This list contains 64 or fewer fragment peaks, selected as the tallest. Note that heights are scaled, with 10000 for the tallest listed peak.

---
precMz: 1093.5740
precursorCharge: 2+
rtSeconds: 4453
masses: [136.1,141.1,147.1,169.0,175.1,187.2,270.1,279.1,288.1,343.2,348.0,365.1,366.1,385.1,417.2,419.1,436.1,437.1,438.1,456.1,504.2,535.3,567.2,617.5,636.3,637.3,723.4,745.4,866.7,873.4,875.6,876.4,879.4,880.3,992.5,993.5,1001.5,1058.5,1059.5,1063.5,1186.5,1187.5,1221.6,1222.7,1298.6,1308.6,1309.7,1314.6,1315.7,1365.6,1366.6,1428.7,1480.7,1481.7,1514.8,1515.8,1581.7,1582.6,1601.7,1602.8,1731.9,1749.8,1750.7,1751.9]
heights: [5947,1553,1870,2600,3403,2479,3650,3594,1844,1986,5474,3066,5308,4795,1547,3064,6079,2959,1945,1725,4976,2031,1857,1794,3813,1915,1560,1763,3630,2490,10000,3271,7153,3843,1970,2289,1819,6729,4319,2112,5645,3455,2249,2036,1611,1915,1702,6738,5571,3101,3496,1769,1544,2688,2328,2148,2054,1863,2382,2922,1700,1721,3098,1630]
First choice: TLAGLESSIQQGQQQLSELR (50%); alternatively TIAGLESSIQQGQQQLSELR (50%)
Leucine and isoleucine cannot be told apart here.
Precursor neutral mass: 2185.133 Da
Marked peaks (first sequence): 1314.6 y(11)+ | 1058.5 y(9)+ | 1186.5 y(10)+ | 1315.7 y(11)+ M+1 | 504.2 y(4)+ | 1059.5 y(9)+ M+1 | 270.1 y(2)-H2O+ | 1187.5 y(10)+ M+1 | 175.1 y(1)+ | 1602.8 y(14)+ M+1 | 873.4 y(7)+ | 187.2 a(2)+ | 1601.7 y(14)+ | 1514.8 y(13)+ | 1515.8 y(13)+ M+1 | 343.2 b(4)+ | 567.2 b(6)-H2O+ | 288.1 y(2)+ | 1001.5 y(8)+ | 617.5 y(5)+ | 745.4 y(6)+ | 456.1 b(5)+ | 417.2 y(3)+

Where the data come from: Peptides were produced with trypsin as the protease. Acquired on Orbitrap Fusion with HCD. Fragment m/z values are accurate only to about 0.5.